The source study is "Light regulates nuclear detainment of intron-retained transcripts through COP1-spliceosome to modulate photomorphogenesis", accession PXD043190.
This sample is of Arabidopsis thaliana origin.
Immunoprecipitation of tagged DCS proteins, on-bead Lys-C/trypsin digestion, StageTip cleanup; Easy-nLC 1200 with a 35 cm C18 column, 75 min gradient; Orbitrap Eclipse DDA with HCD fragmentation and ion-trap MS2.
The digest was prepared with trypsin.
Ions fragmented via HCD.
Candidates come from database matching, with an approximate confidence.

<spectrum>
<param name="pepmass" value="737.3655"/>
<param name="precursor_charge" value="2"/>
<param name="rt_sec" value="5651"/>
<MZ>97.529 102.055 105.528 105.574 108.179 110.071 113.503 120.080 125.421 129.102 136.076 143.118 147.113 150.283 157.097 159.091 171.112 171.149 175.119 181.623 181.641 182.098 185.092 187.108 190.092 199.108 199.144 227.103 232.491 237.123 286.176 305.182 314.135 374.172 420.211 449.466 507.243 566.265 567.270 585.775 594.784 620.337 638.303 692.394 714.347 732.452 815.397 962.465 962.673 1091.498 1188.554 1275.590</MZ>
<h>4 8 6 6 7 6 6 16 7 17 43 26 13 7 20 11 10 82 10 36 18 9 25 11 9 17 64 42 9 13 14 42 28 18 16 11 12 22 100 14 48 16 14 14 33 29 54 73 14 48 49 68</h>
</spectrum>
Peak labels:
147.113 y1
305.182 y3
420.211 y4
567.270 y5
714.347 y6
815.397 y7
962.465 y8
1091.498 y9
1188.554 y10
594.784 y10^2
1275.590 y11
638.303 y11^2
199.144 b2
286.176 b3
129.102 y1-18
585.775 y10-18^2
171.149 a2
157.097 internal SP-28
185.092 internal SP
187.108 internal VS
199.108 internal PE-28
227.103 internal PE
314.135 internal SPE
374.172 internal PEF
102.055 imm E
120.080 imm F
Assignment: VVSPEFTFFDGTK
Est. probability: 99%
Modified residues: none
Elemental formula: C70H100N14O21
Mass error: -1.6 ppm
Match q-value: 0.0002
Neutral mass: 1472.716 Da
Cleavage: one end was not made by the enzyme
Order taken from the database: G11-T12